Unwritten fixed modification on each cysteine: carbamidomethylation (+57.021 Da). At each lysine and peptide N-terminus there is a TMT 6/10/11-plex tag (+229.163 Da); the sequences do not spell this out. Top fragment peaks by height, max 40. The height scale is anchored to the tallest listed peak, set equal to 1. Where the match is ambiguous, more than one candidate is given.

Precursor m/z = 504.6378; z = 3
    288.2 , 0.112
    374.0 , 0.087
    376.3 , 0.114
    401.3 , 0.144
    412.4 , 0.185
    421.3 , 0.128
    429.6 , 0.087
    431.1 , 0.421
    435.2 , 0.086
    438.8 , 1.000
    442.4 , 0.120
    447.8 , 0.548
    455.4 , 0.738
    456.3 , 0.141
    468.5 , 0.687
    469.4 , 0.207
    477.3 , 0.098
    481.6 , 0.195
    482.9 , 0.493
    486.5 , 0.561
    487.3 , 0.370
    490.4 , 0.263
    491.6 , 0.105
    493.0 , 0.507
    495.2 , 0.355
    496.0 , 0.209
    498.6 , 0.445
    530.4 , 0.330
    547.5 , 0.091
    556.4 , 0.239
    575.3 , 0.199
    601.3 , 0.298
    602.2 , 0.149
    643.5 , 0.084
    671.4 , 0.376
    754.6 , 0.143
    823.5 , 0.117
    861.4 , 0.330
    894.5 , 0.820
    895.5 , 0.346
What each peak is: b7-H2O++ at 482.9; parent-H2O+++ at 498.6; b4 at 671.4; y4 at 530.4; b3 or b8++ at 556.4; y3 at 401.3; y7++ at 421.3; b2 at 442.4; y2 at 288.2; b8-H2O++ at 547.5; b6++ at 435.2; y5 at 643.5
Peptide candidates: {"VLNDPTLELLR": "high, 99%"}
Modified residues: only the fixed ones; Calculated mass: 1510.8922 Da; Explained intensity: 22%; Protein match: Delta-aminolevulinic acid dehydratase (hemB, P43087); Residues whose order the peaks leave open: V1-L2, N3-D4, P5-T6, L10-R11

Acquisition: Species: Synechococcus elongatus PCC 7942 = FACHB-805. The study asks how the circadian clock controls glycogen metabolism in the cyanobacterium Synechococcus elongatus PCC 7942, focusing on rhythmic condensation of glycogen synthase GlgA. Cells collected at dawn and dusk were separated into insoluble pellet and soluble supernatant fractions, and their proteomes were compared by TMT-labelled quantitative proteomics. Conditions of this sample: strain: PCC 7942; time: dawn; extract: soluble supernatant fraction. The proteins underwent trypsin digestion. Acquired on Orbitrap Fusion Lumos with CID. Expect fragment mass errors of up to 0.5 m/z.